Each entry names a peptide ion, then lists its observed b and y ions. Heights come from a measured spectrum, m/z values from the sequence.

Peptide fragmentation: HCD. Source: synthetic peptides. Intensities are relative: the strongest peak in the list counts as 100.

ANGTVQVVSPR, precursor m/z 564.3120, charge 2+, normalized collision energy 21
	175.119/1 <y1>
	186.087/29 <b2>
	243.109/9 <b3>
	272.172/53 <y2>
	343.203/2 <y6^2>
	344.156/18 <b4>
	359.204/100 <y3>
	392.737/4 <y7^2>
	443.225/15 <b5>
	458.272/55 <y4>
	471.772/8 <y9^2>
	528.793/9 <y10^2>
	557.341/43 <y5>
	571.283/7 <b6>
	670.352/13 <b7>
	685.399/71 <y6>
	769.420/20 <b8>
	784.468/37 <y7>
	856.452/6 <b9>
	885.515/9 <y8>
	942.537/27 <y9>

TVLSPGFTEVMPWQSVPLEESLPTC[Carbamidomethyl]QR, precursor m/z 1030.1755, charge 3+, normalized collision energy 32
	175.119/3 <y1>
	201.123/18 <b2>
	303.178/2 <y2>
	314.207/7 <b3>
	401.239/7 <b4>
	463.208/2 <y3>
	564.256/3 <y4>
	661.309/55 <y5>
	665.327/13 <y11^2>
	702.382/4 <b7>
	774.393/9 <y6>
	803.430/2 <b8>
	861.425/14 <y7>
	932.472/4 <b9>
	990.467/13 <y8>
	1031.541/9 <b10>
	1119.510/13 <y9>
	1162.581/8 <b11>
	1232.594/4 <y10>
	1329.647/100 <y11>
	1428.715/4 <y12>
	1445.713/1 <b13>
	1515.747/5 <y13>
	1643.806/2 <y14>

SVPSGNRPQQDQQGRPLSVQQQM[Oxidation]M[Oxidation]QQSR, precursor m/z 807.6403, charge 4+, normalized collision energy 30
	175.119/2 <y1>
	187.108/20 <b2>
	262.151/9 <y2>
	390.210/9 <y3>
	406.673/7 <y6^2>
	518.268/7 <y4>
	534.732/7 <y8^2>
	598.761/2 <y9^2>
	615.982/7 <b17^3>
	665.304/13 <y5>
	748.353/11 <y12^2>
	812.339/15 <y6>
	923.469/24 <b9>
	940.398/11 <y7>
	953.123/17 <y24^3>
	982.134/20 <y25^3>
	1014.484/100 <y26^3>
	1031.500/2 <y17^2>
	1051.528/17 <b10>
	1068.456/7 <y8>
	1080.549/7 <b20^2>

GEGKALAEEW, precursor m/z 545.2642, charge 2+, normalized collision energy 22
	187.071/11 <b2>
	205.097/94 <y1>
	334.140/16 <y2>
	372.188/3 <b4>
	378.698/2 <b8^2>
	443.225/10 <b5>
	463.182/4 <y3>
	516.753/2 <y9^2>
	534.219/10 <y4>
	556.309/20 <b6>
	627.346/14 <b7>
	756.389/34 <b8>
	846.436/2 <y7>
	885.431/100 <b9>
	903.457/18 <y8>